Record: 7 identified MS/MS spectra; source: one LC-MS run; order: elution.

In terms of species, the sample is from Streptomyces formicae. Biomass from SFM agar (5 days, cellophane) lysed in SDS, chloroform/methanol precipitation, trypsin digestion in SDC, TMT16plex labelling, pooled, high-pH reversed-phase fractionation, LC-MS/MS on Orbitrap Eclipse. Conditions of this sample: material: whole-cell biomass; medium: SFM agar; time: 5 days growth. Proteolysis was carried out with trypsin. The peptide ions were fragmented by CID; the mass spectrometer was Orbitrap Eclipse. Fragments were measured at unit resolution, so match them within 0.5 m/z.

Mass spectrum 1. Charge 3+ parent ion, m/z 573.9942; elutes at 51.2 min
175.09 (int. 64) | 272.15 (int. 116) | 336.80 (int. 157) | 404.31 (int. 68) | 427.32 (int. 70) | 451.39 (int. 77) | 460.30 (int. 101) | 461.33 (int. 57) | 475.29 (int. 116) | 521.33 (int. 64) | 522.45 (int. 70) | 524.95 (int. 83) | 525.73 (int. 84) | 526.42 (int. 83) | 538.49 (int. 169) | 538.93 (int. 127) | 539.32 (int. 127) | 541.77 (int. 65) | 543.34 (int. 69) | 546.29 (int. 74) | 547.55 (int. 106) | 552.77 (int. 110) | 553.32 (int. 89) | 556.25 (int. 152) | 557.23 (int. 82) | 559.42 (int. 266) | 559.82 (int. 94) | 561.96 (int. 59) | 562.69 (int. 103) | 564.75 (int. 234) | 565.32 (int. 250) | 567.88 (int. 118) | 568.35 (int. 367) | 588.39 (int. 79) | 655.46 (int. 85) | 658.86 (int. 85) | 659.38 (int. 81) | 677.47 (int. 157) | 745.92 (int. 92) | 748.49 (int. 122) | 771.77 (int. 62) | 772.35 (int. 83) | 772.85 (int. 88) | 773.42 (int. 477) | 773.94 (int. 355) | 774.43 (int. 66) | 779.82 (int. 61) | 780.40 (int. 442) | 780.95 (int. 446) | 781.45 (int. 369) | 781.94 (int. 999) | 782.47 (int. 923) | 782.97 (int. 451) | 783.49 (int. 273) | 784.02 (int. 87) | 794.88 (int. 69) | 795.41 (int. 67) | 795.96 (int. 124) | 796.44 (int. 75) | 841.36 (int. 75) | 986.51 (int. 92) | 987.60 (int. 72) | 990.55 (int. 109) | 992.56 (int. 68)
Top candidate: (tmtpro)-VTTAANGEEVLRR
Match confidence: 99%
Alternative assignments: none
Modified residues: a TMTpro tag on the N-terminus; Protein's organism: Streptomyces formicae; Neutral mass: 1718.961 Da
Fragment ions: 175.09 (y1) | 272.15 (y4++) | 336.80 (y5++) | 404.31 (b1) | 427.32 (y3-NH3) | 451.39 (b7-H2O++) | 460.30 (b7++) | 522.45 (y9++) | 524.95 (b8++) | 526.42 (y4-NH3) | 543.34 (y4) | 568.35 (precursor-H2O+++) | 588.39 (b3-H2O) | 655.46 (y5-NH3) | 658.86 (y12++) | 677.47 (b4) | 748.49 (b5) | 773.42 (b12++)

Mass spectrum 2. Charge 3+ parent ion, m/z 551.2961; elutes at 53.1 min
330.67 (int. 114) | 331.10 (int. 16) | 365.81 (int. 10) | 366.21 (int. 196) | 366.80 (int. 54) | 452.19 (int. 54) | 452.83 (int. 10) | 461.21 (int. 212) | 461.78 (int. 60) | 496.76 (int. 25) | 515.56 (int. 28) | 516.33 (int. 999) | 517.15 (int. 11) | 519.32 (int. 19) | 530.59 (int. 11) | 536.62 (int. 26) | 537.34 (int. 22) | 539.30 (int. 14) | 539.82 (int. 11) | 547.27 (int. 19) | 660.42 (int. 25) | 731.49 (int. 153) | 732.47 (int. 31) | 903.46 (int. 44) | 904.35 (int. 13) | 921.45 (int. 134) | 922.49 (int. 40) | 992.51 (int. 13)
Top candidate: (tmtpro)-NQIAPGTEGGFTR
Match confidence: 90%
Alternative assignments: none
Modified residues: a TMTpro tag on the N-terminus; Protein's organism: Streptomyces formicae; Neutral mass: 1650.866 Da
Fragment ions: 330.67 (b3++) | 366.21 (b4++) | 452.19 (y9-H2O++) | 461.21 (y9++) | 496.76 (y10++) | 537.34 (y5) | 660.42 (b3) | 731.49 (b4) | 732.47 (b4 M+1) | 903.46 (y9-H2O) | 904.35 (y9-H2O M+1) | 921.45 (y9) | 922.49 (y9 M+1) | 992.51 (y10)

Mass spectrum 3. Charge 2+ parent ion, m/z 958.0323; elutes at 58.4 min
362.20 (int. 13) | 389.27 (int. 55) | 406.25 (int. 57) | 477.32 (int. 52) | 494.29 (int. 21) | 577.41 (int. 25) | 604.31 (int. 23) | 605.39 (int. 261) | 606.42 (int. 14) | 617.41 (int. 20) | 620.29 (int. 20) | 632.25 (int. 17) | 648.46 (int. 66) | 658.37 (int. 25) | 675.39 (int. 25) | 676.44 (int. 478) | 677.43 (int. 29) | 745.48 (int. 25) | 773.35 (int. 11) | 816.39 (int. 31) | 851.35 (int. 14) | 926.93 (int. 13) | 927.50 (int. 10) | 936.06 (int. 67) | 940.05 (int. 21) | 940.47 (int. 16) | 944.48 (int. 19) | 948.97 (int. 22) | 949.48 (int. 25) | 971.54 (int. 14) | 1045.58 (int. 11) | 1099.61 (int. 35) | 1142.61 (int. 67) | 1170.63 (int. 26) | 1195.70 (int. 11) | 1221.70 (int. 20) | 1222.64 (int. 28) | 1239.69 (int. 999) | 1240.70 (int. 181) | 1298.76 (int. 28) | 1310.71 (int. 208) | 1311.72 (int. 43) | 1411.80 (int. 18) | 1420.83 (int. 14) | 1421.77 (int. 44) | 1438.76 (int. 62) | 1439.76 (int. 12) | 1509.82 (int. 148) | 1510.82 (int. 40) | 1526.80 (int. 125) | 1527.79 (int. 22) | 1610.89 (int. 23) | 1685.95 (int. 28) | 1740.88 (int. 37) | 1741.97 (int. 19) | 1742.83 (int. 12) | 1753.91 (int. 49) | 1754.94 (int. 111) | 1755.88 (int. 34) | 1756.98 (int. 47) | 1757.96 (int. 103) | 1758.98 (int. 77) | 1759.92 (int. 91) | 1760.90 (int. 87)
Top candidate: (tmtpro)-TAQAPPTQAQLDTLR
Match confidence: 99%
Alternative assignments: none
Modified residues: a TMTpro tag on the N-terminus; Protein's organism: Streptomyces formicae; Neutral mass: 1914.050 Da
Fragment ions: 389.27 (y3) | 406.25 (b1) | 477.32 (b2) | 577.41 (a3) | 605.39 (b3) | 606.42 (b3 M+1) | 617.41 (y5) | 648.46 (a4) | 658.37 (b4-H2O) | 676.44 (b4) | 677.43 (b4 M+1) | 816.39 (y7) | 948.97 (precursor-H2O++) | 971.54 (b7) | 1099.61 (b8) | 1142.61 (y10) | 1170.63 (b9) | 1221.70 (y11-H2O) | 1222.64 (y11-NH3) | 1239.69 (y11) | 1240.70 (y11 M+1) | 1298.76 (b10) | 1310.71 (y12) | 1311.72 (y12 M+1) | 1411.80 (b11) | 1421.77 (y13-NH3) | 1438.76 (y13) | 1439.76 (y13 M+1) | 1509.82 (y14) | 1510.82 (y14 M+1) | 1526.80 (b12) | 1527.79 (b12 M+1) | 1610.89 (b13-NH3) | 1740.88 (b14) | 1741.97 (b14 M+1)

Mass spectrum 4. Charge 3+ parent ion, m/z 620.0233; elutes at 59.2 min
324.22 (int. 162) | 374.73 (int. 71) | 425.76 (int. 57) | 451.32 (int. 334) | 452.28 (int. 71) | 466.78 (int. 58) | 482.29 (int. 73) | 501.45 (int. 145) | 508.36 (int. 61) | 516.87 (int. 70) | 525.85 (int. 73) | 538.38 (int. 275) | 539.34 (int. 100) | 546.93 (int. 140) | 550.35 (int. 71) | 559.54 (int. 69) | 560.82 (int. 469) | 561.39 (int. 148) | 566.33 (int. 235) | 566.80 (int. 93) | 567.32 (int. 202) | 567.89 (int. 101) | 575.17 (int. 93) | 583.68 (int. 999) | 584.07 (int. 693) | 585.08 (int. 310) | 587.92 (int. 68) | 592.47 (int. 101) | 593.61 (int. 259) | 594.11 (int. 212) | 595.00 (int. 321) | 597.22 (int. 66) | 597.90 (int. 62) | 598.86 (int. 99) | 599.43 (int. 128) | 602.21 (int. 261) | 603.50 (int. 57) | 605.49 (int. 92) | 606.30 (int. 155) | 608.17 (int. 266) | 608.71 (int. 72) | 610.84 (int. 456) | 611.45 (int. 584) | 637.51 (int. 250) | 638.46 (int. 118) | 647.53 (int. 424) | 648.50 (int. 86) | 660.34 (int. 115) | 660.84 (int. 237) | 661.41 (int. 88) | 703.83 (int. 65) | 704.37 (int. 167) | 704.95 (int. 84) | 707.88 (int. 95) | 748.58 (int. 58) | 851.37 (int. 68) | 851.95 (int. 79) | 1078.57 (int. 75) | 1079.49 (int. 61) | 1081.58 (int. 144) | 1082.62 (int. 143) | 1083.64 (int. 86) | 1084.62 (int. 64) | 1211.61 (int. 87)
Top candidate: (tmtpro)-ALGTTTTC(cam)TPVK(tmtpro)
Match confidence: 90%
Alternative assignments: none
Modified residues: a TMTpro tag on the N-terminus, carbamidomethylation on C8 and a TMTpro tag on K12; Protein's organism: Streptomyces formicae; Neutral mass: 1857.048 Da
Fragment ions: 324.22 (y3++ or b4++) | 451.32 (y1) | 452.28 (y1 M+1) | 466.78 (b7-H2O++) | 546.93 (b8-H2O++ or y7-H2O++) | 550.35 (y2) | 606.30 (b9++ or y8++) | 647.53 (y3) | 648.50 (y3 M+1) | 704.37 (b11++) | 1211.61 (b9 or y8)

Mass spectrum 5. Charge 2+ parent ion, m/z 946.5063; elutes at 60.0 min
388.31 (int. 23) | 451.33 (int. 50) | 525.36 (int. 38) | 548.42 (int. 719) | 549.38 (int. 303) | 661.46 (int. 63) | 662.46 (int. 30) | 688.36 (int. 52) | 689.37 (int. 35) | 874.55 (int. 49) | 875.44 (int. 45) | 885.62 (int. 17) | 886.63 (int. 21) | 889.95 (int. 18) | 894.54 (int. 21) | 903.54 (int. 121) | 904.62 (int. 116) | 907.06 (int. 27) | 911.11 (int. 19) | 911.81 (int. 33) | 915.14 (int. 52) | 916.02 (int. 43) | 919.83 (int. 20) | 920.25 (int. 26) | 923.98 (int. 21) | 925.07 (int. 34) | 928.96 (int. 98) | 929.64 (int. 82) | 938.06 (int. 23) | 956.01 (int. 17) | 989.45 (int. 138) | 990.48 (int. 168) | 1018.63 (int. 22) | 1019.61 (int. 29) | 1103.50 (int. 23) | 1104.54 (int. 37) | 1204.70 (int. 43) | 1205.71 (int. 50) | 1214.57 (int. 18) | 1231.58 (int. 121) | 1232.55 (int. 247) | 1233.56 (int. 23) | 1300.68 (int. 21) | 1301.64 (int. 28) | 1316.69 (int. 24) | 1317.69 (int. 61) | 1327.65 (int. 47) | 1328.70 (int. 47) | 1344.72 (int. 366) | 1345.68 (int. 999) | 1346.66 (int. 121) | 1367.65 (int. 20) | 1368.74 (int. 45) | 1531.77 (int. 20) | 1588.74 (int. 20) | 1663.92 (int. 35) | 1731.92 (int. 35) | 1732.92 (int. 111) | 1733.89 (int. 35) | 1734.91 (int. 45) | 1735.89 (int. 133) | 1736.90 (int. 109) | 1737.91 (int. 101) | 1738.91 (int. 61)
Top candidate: (tmtpro)-GYYGEDNQIPK(tmtpro)
Match confidence: 99%
Alternative assignments: none
Modified residues: a TMTpro tag on the N-terminus and a TMTpro tag on K11; Protein's organism: Streptomyces formicae; Neutral mass: 1890.998 Da
Fragment ions: 451.33 (y1) | 525.36 (b2) | 548.42 (y2) | 549.38 (y2 M+1) | 661.46 (y3) | 662.46 (y3 M+1) | 688.36 (b3) | 874.55 (b5) | 885.62 (y5-H2O) | 886.63 (y5-NH3) | 903.54 (y5) | 989.45 (b6) | 1018.63 (y6) | 1103.50 (b7) | 1204.70 (y8) | 1214.57 (b8-NH3) | 1231.58 (b8) | 1316.69 (a9) | 1327.65 (b9-NH3) | 1328.70 (b9-NH3 M+1) | 1344.72 (b9) | 1367.65 (y9)

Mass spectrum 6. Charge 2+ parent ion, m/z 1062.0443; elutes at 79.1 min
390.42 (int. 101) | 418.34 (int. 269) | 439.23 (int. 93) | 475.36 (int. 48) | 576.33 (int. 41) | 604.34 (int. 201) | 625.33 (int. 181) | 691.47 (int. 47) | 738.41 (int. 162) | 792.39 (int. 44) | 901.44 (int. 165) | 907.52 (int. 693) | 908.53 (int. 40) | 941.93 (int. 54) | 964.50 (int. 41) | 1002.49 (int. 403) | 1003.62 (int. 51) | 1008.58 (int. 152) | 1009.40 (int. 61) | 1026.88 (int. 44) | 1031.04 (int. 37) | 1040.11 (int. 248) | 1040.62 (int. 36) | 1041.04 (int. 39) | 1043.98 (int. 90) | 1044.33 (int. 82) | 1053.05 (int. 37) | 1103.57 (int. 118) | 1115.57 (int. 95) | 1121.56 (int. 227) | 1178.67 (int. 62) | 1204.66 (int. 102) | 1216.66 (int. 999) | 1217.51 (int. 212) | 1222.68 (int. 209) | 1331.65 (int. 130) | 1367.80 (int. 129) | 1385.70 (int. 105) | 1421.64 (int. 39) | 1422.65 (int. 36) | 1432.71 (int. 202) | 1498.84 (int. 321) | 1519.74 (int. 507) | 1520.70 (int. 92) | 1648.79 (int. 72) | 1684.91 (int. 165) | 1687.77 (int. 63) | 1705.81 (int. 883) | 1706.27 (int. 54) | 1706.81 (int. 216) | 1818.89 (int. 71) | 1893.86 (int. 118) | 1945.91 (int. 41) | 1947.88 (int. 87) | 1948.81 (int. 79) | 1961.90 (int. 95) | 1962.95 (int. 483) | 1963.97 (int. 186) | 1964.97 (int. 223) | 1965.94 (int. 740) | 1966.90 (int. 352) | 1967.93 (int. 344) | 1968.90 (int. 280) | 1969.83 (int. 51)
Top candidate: (tmtpro)-IGESTDTITYLGEYTR
Match confidence: 99%
Alternative assignments: none
Modified residues: a TMTpro tag on the N-terminus; Protein's organism: Streptomyces formicae; Neutral mass: 2122.074 Da
Fragment ions: 390.42 (a1) | 418.34 (b1) | 439.23 (y3) | 475.36 (b2) | 576.33 (a3) | 604.34 (b3) | 625.33 (y5) | 691.47 (b4) | 738.41 (y6) | 792.39 (b5) | 901.44 (y7) | 907.52 (b6) | 908.53 (b6 M+1) | 1002.49 (y8) | 1003.62 (y8 M+1) | 1008.58 (b7) | 1009.40 (b7 M+1) | 1053.05 (precursor-H2O++) | 1103.57 (b8-H2O) | 1115.57 (y9) | 1121.56 (b8) | 1204.66 (b9-H2O) | 1216.66 (y10) | 1217.51 (y10 M+1) | 1222.68 (b9) | 1331.65 (y11) | 1367.80 (b10-H2O) | 1385.70 (b10) | 1432.71 (y12) | 1498.84 (b11) | 1519.74 (y13) | 1520.70 (y13 M+1) | 1648.79 (y14) | 1684.91 (b13) | 1687.77 (y15-H2O) | 1705.81 (y15)

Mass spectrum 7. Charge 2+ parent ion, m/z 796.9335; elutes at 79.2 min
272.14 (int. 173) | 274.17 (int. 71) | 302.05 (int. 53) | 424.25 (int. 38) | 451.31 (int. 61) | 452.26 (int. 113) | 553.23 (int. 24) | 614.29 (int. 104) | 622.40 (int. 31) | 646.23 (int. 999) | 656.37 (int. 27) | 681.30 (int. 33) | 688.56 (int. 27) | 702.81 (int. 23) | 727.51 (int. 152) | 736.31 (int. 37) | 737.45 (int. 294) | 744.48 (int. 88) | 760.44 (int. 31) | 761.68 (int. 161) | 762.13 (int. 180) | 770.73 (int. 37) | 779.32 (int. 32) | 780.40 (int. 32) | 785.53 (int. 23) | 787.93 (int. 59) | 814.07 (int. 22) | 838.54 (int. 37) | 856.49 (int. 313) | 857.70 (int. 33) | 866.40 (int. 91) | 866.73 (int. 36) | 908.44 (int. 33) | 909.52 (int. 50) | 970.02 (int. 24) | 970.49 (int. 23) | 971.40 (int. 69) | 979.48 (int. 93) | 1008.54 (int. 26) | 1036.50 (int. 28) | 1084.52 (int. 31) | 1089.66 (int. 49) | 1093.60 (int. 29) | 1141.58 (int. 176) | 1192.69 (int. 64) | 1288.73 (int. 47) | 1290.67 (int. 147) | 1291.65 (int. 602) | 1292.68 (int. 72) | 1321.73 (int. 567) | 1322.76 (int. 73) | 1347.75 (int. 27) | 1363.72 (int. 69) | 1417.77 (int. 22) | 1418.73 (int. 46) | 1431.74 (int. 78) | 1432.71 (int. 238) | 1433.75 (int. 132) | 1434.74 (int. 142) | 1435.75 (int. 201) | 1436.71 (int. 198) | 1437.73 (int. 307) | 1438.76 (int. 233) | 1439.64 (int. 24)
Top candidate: (tmtpro)-FGLDEIGGVEPR
Match confidence: 99%
Alternative assignments: none
Modified residues: a TMTpro tag on the N-terminus; Protein's organism: Streptomyces formicae; Neutral mass: 1591.852 Da
Fragment ions: 272.14 (y2) | 424.25 (a1) | 452.26 (b1) | 614.29 (y6) | 622.40 (b3) | 727.51 (y7) | 737.45 (b4) | 787.93 (precursor-H2O++) | 856.49 (y8) | 866.40 (b5) | 971.40 (y9) | 979.48 (b6) | 1008.54 (a7) | 1036.50 (b7) | 1084.52 (y10) | 1093.60 (b8) | 1141.58 (y11) | 1192.69 (b9) | 1321.73 (b10) | 1322.76 (b10 M+1) | 1418.73 (b11)